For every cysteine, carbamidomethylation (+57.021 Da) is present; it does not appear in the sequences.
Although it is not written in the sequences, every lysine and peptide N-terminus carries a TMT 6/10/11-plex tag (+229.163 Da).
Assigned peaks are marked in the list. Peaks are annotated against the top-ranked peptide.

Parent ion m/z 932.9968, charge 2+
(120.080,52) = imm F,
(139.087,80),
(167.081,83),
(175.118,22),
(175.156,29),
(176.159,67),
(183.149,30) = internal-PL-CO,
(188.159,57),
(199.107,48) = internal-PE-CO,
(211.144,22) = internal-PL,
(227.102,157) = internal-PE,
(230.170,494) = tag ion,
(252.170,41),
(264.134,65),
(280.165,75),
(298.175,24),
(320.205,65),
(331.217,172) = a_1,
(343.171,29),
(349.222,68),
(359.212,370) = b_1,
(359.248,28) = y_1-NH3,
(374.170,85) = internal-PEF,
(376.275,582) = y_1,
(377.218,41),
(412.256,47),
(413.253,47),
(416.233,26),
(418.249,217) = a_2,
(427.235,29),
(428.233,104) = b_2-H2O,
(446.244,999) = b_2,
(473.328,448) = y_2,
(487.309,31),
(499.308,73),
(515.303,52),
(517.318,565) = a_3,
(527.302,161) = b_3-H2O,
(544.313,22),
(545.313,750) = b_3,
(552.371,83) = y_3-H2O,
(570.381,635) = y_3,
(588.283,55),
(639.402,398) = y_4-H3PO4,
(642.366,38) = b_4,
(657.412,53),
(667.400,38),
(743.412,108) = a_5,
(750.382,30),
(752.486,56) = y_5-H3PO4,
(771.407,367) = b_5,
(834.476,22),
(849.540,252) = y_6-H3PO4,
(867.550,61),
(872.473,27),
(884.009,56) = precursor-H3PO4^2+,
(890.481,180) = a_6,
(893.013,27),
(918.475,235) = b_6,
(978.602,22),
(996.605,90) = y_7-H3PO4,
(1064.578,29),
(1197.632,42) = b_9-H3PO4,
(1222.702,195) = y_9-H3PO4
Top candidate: ESVPEFPLS(+79.97)PPK (confidence 99%)
Chemical formula: C78[13C]8H136N15[15N]2O26P; Calculated mass: 1863.9789 Da; Intensity explained: 85%; Bonds covered: 9 of 11; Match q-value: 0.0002; Protein: Stathmin (STMN1, P16949); Protein positions: 30-41

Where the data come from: Sample species: Homo sapiens. Sample details: material: biliary tract cancer cells; strain: KKU-213; time: 30 min; extract: Fe(III)-IMAC phosphopeptide enrichment. Protein digestion was performed with trypsin. MS used: Q Exactive.